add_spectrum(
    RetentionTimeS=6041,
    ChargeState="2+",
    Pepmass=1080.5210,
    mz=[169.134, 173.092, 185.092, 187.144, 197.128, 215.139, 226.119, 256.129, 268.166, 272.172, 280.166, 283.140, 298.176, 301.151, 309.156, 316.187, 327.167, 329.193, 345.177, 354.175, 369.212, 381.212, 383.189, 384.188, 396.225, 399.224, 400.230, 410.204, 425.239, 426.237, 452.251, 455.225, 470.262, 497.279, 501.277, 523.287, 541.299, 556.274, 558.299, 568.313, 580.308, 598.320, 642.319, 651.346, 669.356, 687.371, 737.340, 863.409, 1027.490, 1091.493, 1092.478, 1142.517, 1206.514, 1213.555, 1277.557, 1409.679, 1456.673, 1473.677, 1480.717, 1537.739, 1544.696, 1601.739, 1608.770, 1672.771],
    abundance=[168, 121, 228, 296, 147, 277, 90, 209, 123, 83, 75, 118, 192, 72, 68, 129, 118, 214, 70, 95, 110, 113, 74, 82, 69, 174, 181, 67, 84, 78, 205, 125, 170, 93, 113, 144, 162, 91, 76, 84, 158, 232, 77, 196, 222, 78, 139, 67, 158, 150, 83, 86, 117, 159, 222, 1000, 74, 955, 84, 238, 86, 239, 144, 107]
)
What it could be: {"TLTTAAGAPVADNNNTM[+15.9949]TAGPR": "99%"}
Modified residues: oxidation on M17
Molecular formula: C87H146N28O34S
Precursor error: -0.1 ppm
Matched intensity: 70%
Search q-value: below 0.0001
Organism: Bordetella bronchiseptica
Neutral mass: 2159.027 Da
Order not shown by the fragments: T1-L2, T4-A5, P9-V10, N15-M17, P21-R22
Labelled peaks: 173.092 -> internal TA, 187.144 -> a2, 197.128 -> b2-H2O, 215.139 -> b2, 226.119 -> internal GAP, 268.166 -> internal APV, 272.172 -> y2, 298.176 -> b3-H2O, 301.151 -> internal TAAG, 316.187 -> b3, 327.167 -> internal TAGP, 329.193 -> y3, 345.177 -> internal TTAA, 399.224 -> b4-H2O, 400.230 -> y4, 470.262 -> b5-H2O, 501.277 -> y5, 541.299 -> b6-H2O, 598.320 -> b7-H2O, 669.356 -> b8-H2O, 687.371 -> b8, 737.340 -> y14^2, 863.409 -> y8, 1027.490 -> y10-CH4SO, 1091.493 -> y10, 1142.517 -> y11-CH4SO, 1206.514 -> y11, 1213.555 -> y12-CH4SO, 1277.557 -> y12, 1409.679 -> y14-CH4SO, 1473.677 -> y14, 1480.717 -> y15-CH4SO, 1537.739 -> y16-CH4SO, 1544.696 -> y15, 1601.739 -> y16, 1608.770 -> y17-CH4SO, 1672.771 -> y17

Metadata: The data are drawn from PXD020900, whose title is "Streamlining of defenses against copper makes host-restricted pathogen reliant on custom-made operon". Sample species: Bordetella bronchiseptica. Experimental condition: material: cells; medium: Stainer-Scholte medium. Cleaved with trypsin. The instrument used was Q Exactive.